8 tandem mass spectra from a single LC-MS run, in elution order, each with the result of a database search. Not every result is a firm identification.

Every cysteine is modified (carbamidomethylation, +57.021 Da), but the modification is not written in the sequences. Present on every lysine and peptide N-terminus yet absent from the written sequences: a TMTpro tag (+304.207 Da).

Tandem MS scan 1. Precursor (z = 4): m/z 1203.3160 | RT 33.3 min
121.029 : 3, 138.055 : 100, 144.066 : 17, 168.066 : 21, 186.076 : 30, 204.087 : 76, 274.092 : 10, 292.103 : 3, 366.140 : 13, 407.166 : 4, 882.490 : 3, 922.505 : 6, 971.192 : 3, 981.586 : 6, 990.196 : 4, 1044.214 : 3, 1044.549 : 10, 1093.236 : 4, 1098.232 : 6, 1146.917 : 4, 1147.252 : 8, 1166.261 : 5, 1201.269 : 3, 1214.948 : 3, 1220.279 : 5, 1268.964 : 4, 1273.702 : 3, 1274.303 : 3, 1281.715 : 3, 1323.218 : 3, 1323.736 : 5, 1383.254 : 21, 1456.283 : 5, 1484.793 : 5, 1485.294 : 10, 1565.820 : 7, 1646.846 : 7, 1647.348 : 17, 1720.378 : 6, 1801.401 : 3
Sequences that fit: none found

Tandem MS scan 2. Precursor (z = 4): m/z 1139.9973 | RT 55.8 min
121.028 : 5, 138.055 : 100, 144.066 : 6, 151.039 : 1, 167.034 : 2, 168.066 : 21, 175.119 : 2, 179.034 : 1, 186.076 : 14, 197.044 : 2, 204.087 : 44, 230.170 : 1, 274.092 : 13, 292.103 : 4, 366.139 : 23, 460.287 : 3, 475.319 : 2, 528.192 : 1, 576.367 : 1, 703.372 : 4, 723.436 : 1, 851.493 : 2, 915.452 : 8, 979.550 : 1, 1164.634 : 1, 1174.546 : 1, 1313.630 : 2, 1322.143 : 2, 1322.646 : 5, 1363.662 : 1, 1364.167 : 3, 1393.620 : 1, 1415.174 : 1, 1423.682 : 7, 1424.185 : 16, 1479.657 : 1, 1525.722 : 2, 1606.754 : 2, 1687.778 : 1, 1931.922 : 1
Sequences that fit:
#1 GLTFQQN(HexNAc4Hex5NeuAc1)ASSMCVPDQDTAIR (0.90)
Fragment ions: HexNAc fragment oxonium at 138.055, HexNAc fragment oxonium at 144.066, HexNAc-2H2O oxonium at 168.066, y1 at 175.119, HexNAc-H2O oxonium at 186.076, HexNAc oxonium at 204.087, NeuAc-H2O oxonium at 274.092, NeuAc oxonium at 292.103, HexHexNAc oxonium at 366.139, y4 at 460.287, b2 at 475.319, Hex2HexNAc oxonium at 528.192, b3 at 576.367, y6 at 703.372, b4 at 723.436, b5 at 851.493, y8 at 915.452, b6 at 979.550, b8 at 1164.634, y10 at 1174.546, Y0^2 at 1322.143, Y0^2 isotope at 1322.646, Y1^2 at 1423.682, Y1^2 isotope at 1424.185, y13 at 1479.657

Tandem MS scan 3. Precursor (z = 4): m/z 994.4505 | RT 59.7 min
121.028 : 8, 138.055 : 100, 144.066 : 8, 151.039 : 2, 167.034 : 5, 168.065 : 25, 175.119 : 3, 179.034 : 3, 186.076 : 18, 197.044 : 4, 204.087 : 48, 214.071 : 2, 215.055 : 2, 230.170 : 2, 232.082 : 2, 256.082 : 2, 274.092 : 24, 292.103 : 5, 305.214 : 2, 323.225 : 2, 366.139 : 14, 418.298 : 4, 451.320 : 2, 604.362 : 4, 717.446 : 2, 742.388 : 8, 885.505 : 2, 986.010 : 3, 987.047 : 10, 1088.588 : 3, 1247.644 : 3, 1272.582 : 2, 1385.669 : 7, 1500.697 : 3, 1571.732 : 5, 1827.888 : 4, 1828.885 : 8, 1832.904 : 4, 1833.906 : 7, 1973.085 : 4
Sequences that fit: unassigned

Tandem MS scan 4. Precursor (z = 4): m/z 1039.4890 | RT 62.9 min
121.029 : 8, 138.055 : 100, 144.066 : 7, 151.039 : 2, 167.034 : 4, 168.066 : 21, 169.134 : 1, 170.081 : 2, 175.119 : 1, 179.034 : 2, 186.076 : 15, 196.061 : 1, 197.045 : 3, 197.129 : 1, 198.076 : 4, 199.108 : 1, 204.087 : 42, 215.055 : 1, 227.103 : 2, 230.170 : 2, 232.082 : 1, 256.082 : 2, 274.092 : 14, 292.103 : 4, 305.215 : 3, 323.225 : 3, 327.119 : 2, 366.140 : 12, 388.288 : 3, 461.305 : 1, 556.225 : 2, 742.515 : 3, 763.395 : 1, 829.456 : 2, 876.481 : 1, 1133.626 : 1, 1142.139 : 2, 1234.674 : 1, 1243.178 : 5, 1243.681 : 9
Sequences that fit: unassigned

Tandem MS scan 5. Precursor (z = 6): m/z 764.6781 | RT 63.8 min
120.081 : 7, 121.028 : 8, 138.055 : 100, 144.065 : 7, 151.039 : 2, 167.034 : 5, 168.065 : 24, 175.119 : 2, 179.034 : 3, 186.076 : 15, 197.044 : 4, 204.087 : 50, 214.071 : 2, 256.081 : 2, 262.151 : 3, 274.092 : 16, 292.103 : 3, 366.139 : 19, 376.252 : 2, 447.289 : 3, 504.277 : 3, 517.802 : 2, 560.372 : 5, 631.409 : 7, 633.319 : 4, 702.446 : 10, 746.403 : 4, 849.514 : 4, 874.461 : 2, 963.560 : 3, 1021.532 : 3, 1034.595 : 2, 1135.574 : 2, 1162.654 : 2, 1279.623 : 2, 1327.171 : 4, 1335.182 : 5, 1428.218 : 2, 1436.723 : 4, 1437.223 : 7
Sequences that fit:
#1 AALAAFNAQNN(HexNAc4Hex5NeuAc1)GSNFQLEEISR (0.90)
Fragment ions: imm F at 120.081, HexNAc fragment oxonium at 138.055, HexNAc fragment oxonium at 144.065, HexNAc-2H2O oxonium at 168.065, y1 at 175.119, HexNAc-H2O oxonium at 186.076, HexNAc oxonium at 204.087, y2 at 262.151, NeuAc-H2O oxonium at 274.092, NeuAc oxonium at 292.103, HexHexNAc oxonium at 366.139, b1 at 376.252, b2 at 447.289, y4 at 504.277, b3 at 560.372, b4 at 631.409, y5 at 633.319, b5 at 702.446, y6 at 746.403, b6 at 849.514, y7 at 874.461, b7 at 963.560, y8 at 1021.532, b8 at 1034.595, y9 at 1135.574, b9 at 1162.654, y11 at 1279.623, Y0^2 at 1335.182, Y1^2 at 1436.723, Y1^2 isotope at 1437.223

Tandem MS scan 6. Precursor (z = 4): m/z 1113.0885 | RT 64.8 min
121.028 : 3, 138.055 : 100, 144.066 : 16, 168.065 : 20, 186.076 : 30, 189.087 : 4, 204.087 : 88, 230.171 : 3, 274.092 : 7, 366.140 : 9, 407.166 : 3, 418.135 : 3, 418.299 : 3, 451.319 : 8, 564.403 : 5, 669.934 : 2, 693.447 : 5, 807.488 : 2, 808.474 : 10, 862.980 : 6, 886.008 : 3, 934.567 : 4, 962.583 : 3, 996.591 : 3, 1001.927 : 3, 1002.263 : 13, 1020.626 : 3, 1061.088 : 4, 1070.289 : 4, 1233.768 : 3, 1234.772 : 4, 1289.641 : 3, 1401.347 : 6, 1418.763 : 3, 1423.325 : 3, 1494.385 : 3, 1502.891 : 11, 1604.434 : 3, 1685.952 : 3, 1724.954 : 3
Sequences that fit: no confident match

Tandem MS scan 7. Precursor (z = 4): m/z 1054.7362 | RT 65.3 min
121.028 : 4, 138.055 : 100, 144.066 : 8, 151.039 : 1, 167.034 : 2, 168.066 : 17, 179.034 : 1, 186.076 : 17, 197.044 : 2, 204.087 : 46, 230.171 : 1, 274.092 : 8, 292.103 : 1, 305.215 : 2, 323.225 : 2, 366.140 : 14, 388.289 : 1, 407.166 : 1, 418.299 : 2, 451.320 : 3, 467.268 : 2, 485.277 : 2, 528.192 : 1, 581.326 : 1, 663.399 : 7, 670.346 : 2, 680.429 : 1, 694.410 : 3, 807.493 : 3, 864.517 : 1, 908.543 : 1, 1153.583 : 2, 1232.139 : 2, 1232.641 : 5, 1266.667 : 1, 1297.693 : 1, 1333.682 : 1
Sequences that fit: not identified

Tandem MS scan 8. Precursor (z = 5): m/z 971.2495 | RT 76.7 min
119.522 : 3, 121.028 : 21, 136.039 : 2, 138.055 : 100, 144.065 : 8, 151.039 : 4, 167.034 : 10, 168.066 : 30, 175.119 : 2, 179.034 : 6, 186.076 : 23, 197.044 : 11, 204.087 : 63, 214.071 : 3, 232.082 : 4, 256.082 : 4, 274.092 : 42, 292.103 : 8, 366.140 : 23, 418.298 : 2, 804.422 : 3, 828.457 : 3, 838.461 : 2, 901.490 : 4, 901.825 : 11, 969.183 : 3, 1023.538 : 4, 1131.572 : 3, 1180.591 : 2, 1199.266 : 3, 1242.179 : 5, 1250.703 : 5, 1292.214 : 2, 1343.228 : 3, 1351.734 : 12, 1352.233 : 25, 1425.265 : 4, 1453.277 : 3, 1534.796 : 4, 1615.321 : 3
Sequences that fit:
#1 LGSFEGLVN(HexNAc4Hex5Fuc1NeuAc2)LTFIHLQHNR via the M+2 peak (0.90)
Fragment ions: HexNAc fragment oxonium at 138.055, HexNAc fragment oxonium at 144.065, HexNAc-2H2O oxonium at 168.066, y1 at 175.119, HexNAc-H2O oxonium at 186.076, HexNAc oxonium at 204.087, NeuAc-H2O oxonium at 274.092, NeuAc oxonium at 292.103, HexHexNAc oxonium at 366.140, b1 at 418.298, y6 at 804.422, b5 at 838.461, Y1^3 at 901.490, Y1^3 isotope at 901.825, Y2^3 at 969.183, Y1^2 at 1351.734, Y1^2 isotope at 1352.233, Y2^2 at 1453.277, Y4^2 at 1615.321

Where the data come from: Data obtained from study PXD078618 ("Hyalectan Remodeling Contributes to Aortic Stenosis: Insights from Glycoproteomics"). The specimen is from Homo sapiens. Sample details: material: aortic valve leaflet; extract: guanidine HCl extract, glycopeptide enriched (HILIC-Z); multiplexed groups: control valve, noncalcified and calcified regions of diseased valve, pooled reference. The proteins had been digested by trypsin. Instrument: Orbitrap Ascend (fragmentation by HCD).